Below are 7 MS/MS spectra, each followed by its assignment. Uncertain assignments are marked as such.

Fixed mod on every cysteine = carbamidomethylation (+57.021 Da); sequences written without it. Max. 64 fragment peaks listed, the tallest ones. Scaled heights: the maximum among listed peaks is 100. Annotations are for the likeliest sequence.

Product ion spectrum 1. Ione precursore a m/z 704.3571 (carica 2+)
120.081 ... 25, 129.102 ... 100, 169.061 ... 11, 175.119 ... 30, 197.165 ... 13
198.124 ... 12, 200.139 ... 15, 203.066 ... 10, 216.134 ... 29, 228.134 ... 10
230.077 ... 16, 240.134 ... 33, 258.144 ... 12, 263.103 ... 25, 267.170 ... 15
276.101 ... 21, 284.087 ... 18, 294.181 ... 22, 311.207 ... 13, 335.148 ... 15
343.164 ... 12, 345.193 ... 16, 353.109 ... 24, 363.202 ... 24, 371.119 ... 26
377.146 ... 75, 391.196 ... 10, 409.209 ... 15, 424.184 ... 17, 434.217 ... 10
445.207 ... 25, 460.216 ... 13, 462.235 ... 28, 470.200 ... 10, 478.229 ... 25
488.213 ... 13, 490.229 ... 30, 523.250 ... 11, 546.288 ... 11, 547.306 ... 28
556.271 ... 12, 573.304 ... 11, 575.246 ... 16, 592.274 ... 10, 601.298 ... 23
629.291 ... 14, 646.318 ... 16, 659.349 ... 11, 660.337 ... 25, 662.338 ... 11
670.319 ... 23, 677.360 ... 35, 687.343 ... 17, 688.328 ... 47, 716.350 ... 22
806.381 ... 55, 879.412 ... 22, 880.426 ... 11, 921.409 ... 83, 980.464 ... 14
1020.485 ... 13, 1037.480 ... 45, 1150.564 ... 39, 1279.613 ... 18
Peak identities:
1037.480 y9
1150.564 y10
240.134 b2-18
879.412 y7
716.350 y6
276.101 y2
1279.613 y11
980.464 y8
258.144 b2
ID: KELGTYGNLRPC - 99%
Elemental formula: C60H98N18O19S
Calculated mass: 1406.6976 Da
Error: +1.4 ppm
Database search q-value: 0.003

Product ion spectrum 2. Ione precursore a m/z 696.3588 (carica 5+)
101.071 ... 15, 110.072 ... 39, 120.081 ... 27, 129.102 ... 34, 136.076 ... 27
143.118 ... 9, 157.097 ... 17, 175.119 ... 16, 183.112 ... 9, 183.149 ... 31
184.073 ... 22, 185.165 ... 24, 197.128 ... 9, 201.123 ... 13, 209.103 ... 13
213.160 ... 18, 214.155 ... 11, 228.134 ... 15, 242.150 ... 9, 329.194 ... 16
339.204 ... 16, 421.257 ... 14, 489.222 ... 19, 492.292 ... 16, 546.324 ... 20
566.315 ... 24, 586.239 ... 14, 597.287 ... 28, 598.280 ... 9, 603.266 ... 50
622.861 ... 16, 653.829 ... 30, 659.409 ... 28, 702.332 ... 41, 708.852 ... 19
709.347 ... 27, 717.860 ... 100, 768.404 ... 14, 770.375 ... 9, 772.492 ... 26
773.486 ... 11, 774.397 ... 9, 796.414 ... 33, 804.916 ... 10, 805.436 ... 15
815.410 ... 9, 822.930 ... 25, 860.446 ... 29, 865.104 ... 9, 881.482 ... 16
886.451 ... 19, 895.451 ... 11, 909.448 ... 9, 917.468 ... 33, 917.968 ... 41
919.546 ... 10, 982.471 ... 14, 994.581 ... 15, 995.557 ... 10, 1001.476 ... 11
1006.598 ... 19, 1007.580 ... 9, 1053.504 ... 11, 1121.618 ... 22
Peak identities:
717.860 y13^2
603.266 y5
702.332 y6
917.968 b16^2 M+1
110.072 imm. H
917.468 b16^2
796.414 b14^2
653.829 y12^2
860.446 b15^2
597.287 y11^2
709.347 y13-17^2
120.081 imm. F
822.930 y15^2
566.315 b10^2
185.165 a2
489.222 y4
886.451 y8
708.852 y13-18^2
213.160 b2
881.482 b8
492.292 b5
622.861 b11^2
329.194 y3
175.119 y1
339.204 internal-PIQ
101.071 imm. Q
994.581 b9
421.257 b4
586.239 y5-17
768.404 b7
209.103 internal-AH
1001.476 y18^2
214.155 internal-IQ-28
242.150 internal-IQ
815.410 y7
774.397 y14^2
ID: IVAHAFEIIHLMTDQNPIQIAVDAIVNCGPR with a sodium ion in place of a proton (+21.982 Da) (unlocalised) - 90%

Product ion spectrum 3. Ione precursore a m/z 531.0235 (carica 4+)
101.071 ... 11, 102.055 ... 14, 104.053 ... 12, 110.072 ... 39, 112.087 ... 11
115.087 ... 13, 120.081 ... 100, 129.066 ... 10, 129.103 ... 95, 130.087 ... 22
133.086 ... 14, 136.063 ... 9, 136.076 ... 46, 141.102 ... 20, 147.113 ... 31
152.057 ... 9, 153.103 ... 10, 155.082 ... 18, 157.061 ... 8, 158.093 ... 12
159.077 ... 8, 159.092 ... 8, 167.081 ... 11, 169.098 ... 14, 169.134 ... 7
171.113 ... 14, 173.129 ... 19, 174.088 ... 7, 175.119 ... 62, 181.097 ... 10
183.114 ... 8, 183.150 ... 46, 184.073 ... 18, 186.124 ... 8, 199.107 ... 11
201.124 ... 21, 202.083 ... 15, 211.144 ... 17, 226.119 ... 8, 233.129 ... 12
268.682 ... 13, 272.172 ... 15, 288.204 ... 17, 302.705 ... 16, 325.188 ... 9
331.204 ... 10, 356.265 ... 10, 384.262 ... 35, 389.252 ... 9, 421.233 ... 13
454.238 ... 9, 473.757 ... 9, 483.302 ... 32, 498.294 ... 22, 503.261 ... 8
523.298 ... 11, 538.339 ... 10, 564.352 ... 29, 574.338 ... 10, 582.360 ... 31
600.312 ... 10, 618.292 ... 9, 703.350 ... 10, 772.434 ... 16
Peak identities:
129.103 y1-18
384.262 b4
147.113 y1
582.360 b6
564.352 b6-18
130.087 y1-17
211.144 b2-17
772.434 y8
421.233 y9-98^2
356.265 a4
574.338 y6
331.204 b7-18^2
389.252 y4
ID: KVGVPTPINSSTS(+79.97)PTANGGKK isolated at M+1 - 70%; else none of these - 30%

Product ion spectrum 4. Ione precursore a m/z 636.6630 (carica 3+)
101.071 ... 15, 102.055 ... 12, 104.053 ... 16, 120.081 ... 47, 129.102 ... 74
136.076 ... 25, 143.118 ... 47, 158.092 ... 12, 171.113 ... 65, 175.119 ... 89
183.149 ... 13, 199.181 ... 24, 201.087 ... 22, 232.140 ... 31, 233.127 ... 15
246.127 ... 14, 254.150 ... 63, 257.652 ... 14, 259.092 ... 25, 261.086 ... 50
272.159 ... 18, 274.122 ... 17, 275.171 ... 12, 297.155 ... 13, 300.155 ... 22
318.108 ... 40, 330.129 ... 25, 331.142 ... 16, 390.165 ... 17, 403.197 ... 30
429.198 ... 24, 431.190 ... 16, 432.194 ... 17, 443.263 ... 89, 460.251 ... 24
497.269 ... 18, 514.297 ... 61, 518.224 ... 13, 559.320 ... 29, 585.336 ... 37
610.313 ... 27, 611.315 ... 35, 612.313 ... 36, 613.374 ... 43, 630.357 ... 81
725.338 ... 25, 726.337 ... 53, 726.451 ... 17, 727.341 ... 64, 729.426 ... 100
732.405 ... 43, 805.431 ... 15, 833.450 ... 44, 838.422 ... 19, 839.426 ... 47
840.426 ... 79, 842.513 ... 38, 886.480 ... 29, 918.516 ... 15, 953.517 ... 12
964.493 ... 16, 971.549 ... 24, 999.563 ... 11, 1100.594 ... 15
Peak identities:
175.119 y1
514.297 y4
120.081 imm. F
833.450 y7
732.405 y6
585.336 y5
136.076 imm. Y
497.269 y4-17
390.165 internal-PYE
104.053 imm. M
964.493 y8
101.071 imm. Q
257.652 y4^2
518.224 internal-PYEQ
158.092 y1-17
102.055 imm. E
ID: KVPTPYEQMTFAPLER isolated at M+1 - 90%
Elemental formula: C87H135N21O25S
Calculated mass: 1905.9659 Da
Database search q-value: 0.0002

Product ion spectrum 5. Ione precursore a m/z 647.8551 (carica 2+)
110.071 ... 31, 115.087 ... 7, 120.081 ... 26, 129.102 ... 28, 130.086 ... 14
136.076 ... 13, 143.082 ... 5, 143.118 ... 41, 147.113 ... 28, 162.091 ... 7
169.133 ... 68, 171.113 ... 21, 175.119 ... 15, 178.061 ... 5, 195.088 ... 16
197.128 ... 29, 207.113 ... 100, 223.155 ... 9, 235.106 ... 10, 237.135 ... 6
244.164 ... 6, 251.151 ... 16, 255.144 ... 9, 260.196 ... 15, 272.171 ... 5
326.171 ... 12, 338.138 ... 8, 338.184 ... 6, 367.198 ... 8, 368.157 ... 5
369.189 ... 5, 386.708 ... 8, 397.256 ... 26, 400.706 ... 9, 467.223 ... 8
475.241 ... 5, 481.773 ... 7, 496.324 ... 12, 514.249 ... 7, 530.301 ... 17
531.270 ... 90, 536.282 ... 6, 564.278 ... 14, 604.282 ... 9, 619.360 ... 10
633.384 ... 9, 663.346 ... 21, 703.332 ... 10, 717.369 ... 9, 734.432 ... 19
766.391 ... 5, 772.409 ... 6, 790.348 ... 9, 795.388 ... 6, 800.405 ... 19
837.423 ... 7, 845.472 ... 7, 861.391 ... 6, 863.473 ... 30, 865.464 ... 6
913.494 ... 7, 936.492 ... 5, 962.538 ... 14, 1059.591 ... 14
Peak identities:
207.113 a2
110.071 imm. H
863.473 y7
129.102 y1-18
147.113 y1
397.256 y3
120.081 imm. F
663.346 internal-PVETHV
734.432 y6
530.301 y9^2
260.196 y2
1059.591 y9
564.278 internal-PVETH
130.086 y1-17
962.538 y8
496.324 y4
326.171 internal-PVE
235.106 b2
633.384 y5
467.223 internal-VETH
481.773 y8^2
845.472 y7-18
338.184 internal-THV
475.241 internal-THVH
368.157 internal-ETH
ID: SFPVETHVHIK isolated at M+1 - 99%
Elemental formula: C60H92N16O16
Calculated mass: 1292.6877 Da
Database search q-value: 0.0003

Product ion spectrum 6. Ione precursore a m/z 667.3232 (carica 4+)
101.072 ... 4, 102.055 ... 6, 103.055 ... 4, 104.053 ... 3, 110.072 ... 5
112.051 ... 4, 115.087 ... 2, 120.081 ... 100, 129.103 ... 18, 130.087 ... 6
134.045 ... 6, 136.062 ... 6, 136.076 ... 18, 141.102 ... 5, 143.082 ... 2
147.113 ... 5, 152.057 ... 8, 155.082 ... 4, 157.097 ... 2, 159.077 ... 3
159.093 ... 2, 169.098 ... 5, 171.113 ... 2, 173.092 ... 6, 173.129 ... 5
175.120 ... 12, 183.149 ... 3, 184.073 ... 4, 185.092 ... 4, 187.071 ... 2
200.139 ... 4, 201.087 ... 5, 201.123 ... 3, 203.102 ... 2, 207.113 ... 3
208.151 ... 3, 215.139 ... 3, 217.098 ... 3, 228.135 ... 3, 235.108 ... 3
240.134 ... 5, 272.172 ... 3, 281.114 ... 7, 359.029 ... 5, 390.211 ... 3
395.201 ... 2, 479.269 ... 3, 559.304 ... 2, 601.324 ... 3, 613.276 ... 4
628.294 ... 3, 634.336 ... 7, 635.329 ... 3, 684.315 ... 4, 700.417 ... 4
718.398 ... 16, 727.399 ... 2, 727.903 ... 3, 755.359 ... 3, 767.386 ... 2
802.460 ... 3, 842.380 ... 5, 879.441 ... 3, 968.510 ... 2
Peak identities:
120.081 imm. F
718.398 y14-98^2
175.120 y1
634.336 y6
185.092 b2-18
390.211 y4
767.386 y14^2
203.102 b2
ID: TTTTTSAFSSFPAIRPTPS(+79.97)PFASGR isolated at M+1 - 30%; else TTTTTSAFSSFPAIRPT(+79.97)PSPFASGR isolated at M+1 - 30%; else none of these - 40%

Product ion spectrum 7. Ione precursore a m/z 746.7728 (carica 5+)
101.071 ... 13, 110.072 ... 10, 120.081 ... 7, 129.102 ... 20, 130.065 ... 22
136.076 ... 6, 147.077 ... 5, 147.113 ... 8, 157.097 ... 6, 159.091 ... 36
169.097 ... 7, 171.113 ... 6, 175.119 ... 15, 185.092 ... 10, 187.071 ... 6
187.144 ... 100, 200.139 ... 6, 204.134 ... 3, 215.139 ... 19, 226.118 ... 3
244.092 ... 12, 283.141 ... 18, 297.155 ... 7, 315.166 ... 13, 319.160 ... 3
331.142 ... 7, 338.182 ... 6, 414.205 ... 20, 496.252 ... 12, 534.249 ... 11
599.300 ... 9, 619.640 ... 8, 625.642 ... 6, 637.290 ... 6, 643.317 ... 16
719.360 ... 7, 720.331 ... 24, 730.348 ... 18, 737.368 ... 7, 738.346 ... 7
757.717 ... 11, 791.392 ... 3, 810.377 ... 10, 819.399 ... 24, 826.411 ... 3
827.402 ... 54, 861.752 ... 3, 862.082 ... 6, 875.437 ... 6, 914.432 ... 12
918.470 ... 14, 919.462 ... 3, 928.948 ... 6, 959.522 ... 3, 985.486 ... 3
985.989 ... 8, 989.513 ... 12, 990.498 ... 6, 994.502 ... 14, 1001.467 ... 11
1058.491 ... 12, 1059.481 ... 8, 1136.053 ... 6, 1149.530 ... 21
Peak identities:
187.144 a2
827.402 y7
159.091 imm. W
414.205 y7^2
215.139 b2
730.348 y6
283.141 internal-PAN
643.317 y5
175.119 y1
1058.491 y10
914.432 y8
496.252 y4
1001.467 y9
810.377 y7-17
185.092 internal-SP
110.072 imm. H
331.142 internal-WGS
120.081 imm. F
169.097 internal-PA
637.290 internal-PTSVDH
157.097 internal-SP-28
136.076 imm. Y
338.182 y2
ID: TIPTSVDHTPKPHPASPTHSLPANWGSSPSFSAYR isolated at M+2 - 80%; else TIPTSVDHTPKPHPASPTHSLPAN(+0.98)WGSSPSFSAYR isolated at M+1 - 5%

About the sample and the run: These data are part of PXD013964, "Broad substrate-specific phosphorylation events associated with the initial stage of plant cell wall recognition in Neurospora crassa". Species of origin: Neurospora crassa. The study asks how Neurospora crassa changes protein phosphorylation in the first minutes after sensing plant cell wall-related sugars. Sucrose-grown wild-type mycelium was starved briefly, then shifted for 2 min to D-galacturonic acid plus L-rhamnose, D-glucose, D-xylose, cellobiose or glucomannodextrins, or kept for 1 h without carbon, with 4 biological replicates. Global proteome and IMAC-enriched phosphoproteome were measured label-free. The proteins underwent trypsin digestion. Data were collected on Q Exactive.